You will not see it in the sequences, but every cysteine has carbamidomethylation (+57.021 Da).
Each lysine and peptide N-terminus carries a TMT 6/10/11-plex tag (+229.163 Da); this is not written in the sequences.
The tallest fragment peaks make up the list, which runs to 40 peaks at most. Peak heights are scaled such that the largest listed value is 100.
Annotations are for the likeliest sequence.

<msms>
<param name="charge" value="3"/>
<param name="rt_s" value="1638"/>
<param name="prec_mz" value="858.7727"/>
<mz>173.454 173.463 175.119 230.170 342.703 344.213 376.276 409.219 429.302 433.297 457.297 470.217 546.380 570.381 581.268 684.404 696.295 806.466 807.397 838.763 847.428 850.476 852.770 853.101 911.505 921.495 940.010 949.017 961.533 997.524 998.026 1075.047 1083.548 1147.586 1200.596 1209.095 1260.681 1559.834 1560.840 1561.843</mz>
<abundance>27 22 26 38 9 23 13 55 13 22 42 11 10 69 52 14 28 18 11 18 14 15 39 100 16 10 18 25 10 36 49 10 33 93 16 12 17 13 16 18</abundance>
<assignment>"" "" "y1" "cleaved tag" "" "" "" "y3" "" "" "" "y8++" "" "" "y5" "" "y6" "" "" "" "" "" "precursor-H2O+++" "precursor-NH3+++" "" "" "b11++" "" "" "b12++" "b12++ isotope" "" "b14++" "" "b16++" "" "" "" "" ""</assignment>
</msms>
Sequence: SFFYKEVFESRN(deam)GDYAR
Assignment confidence: very likely
Modifications: deamidation on N12
Molecular formula: C113[13C]8H174N26[15N]2O34
Monoisotopic mass: 2573.2956 Da
Error: +0.2 ppm
Bond coverage: 5 of 16
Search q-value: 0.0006
Measured neutral mass: 2573.296 Da
Order not shown by the fragments: S1-E9, S10-R11, G13-D14, Y15-A16

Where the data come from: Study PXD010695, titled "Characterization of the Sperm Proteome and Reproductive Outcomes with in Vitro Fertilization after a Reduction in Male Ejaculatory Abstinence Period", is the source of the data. Biological source: Homo sapiens. Sample conditions: material: sperm from semen; clinical group: normal. Cleavage enzyme: trypsin. Fragmentation by HCD; spectra measured on Orbitrap Fusion.